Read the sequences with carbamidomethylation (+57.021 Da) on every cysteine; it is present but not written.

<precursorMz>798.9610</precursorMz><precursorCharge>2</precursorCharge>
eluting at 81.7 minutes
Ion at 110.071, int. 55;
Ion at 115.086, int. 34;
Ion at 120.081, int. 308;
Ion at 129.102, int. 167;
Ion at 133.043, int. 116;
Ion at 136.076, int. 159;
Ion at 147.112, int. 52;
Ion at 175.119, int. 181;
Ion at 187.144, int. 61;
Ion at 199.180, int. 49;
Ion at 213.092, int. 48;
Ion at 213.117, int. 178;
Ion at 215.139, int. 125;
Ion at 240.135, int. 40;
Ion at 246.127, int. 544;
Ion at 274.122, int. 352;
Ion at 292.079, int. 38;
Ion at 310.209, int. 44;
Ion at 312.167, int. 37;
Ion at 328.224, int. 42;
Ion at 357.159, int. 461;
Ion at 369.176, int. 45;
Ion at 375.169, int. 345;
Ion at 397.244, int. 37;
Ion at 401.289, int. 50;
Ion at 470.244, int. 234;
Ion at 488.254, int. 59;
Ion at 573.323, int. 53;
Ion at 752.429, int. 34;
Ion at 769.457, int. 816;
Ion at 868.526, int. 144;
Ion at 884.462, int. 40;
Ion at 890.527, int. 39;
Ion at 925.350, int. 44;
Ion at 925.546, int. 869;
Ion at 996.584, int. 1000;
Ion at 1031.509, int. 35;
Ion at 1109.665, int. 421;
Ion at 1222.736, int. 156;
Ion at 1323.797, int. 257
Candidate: CITLLAGVPAAEIIR
Certainty: 99%
Formula: C71H125N19O20S | Explained intensity: 80% | Neutral mass: 1595.907 Da
Annotated peaks: 996.58 -> y10, 925.55 -> y9, 769.46 -> y7, 246.13 -> a2, 357.16 -> b3-18, 1109.67 -> y11, 274.12 -> b2, 375.17 -> b3, 1323.80 -> y13, 470.24 -> b4-18, 175.12 -> y1, 868.53 -> y8, 215.14 -> internal IT, 133.04 -> a1, 187.14 -> internal IT-28, 488.25 -> b4, 401.29 -> y3, 369.18 -> internal PAAE, 328.22 -> internal ITL, 240.14 -> internal PAA, 752.43 -> y7-17

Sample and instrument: Material from Dreissena polymorpha was analysed. The protease here was trypsin. For these measurements the instrument was Q Exactive HF.